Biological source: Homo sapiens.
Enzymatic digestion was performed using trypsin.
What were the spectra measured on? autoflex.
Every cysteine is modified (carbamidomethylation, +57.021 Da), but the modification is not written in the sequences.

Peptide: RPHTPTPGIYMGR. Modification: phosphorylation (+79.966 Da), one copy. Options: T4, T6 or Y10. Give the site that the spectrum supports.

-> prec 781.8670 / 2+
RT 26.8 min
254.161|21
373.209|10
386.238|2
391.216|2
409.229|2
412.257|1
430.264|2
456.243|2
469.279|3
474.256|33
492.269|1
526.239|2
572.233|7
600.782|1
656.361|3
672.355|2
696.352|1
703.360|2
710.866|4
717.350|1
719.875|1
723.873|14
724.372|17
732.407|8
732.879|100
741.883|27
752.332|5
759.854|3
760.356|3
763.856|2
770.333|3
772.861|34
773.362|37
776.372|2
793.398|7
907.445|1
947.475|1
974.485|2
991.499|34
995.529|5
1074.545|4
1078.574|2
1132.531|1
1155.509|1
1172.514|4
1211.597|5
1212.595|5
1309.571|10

Putting the modification on T4 matches b4 at 572.233 and y9 at 991.499; putting it on T6 does not. Fits T4, not Y10: b4 at 572.233, y7 at 793.398 and y9 at 991.499. Site: T4. Peptide: RPHT[+79.9663]PTPGIYMGR.

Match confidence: 0.99
Fragment assignments:
254.161 b2
373.209 b3-H2O
391.216 b3
474.256 b4-H3PO4
526.239 y4
572.233 b4
600.782 b10 2+
672.355 b6-H3PO4
696.352 y6
732.879 precursor-H3PO4 2+
770.333 b6
772.861 precursor-H2O 2+
773.362 precursor-H2O 2+ iso1
776.372 y7-NH3
793.398 y7
991.499 y9
1074.545 y10-H3PO4
1172.514 y10
1211.597 y11-H3PO4
1212.595 y11-H3PO4 iso1
1309.571 y11